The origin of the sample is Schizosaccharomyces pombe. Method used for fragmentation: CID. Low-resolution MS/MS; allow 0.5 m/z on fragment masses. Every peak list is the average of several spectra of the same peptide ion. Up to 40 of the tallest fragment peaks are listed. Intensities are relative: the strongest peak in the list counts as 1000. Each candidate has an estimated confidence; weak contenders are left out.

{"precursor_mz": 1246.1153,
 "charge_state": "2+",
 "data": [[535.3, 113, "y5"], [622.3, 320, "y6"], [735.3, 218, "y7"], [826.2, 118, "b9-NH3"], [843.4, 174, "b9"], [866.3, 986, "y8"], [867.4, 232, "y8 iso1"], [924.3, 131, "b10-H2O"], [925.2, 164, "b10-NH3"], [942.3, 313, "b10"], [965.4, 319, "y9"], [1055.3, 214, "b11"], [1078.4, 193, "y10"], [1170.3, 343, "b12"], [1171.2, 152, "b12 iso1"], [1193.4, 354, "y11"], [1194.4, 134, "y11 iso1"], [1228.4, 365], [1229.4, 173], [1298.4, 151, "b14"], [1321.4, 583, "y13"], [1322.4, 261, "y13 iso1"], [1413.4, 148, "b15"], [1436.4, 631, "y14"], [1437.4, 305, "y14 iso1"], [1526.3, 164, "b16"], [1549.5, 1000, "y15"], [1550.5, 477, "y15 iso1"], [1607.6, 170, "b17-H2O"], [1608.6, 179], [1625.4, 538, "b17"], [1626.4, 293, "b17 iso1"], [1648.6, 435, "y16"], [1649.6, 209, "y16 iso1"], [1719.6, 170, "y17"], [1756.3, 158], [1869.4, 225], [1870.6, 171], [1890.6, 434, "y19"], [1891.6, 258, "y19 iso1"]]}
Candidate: AEVSDVGNAVLDGADLVMLSGETTK [99%]
Chemical formula: C104H175N27O41S
Bonds covered: 13 of 24
Order not fixed by the main ion series: A1-V6, G7-N8, G13-A14, G21-K25